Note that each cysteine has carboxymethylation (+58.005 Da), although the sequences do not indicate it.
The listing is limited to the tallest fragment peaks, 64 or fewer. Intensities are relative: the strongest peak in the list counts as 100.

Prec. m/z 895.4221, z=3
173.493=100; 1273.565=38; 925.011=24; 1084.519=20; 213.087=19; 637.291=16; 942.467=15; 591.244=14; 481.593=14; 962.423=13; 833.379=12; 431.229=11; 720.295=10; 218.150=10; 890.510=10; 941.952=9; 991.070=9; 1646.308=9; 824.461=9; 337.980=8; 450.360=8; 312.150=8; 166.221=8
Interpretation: LEGDLTGPSVDVEVPDVELECPDAK
Probability: 0.90
Error: +0.8 ppm | Matched intensity: 34% | Bond coverage: 7 of 24 | Protein: Neuroblast differentiation-associated protein AHNAK (AHNAK, Q09666) | Protein's organism: Homo sapiens | Observed mass: 2683.244 Da | Order not shown by the fragments: L1-D11, V12-V14, P15-V17, C21-D23, A24-K25
Interpreted peaks:
173.493=100 <n/a>; 1273.565=38 <y11>; 925.011=24 <n/a>; 1084.519=20 <b11>; 213.087=19 <n/a>; 637.291=16 <y11(2+)>; 942.467=15 <n/a>; 591.244=14 <y5>; 481.593=14 <n/a>; 962.423=13 <y8>; 833.379=12 <y7>; 431.229=11 <n/a>; 720.295=10 <y6>; 218.150=10 <y2>; 890.510=10 <n/a>; 941.952=9 <n/a>; 991.070=9 <n/a>; 1646.308=9 <n/a>; 824.461=9 <n/a>; 337.980=8 <n/a>; 450.360=8 <n/a>; 312.150=8 <n/a>; 166.221=8 <n/a>

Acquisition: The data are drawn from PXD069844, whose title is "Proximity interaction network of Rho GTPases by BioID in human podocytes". Sample species: Homo sapiens. Recorded for this sample: material: immortalized podocytes, streptavidin pulldown. Proteins were subjected to digestion with trypsin. Instrument: Orbitrap Fusion.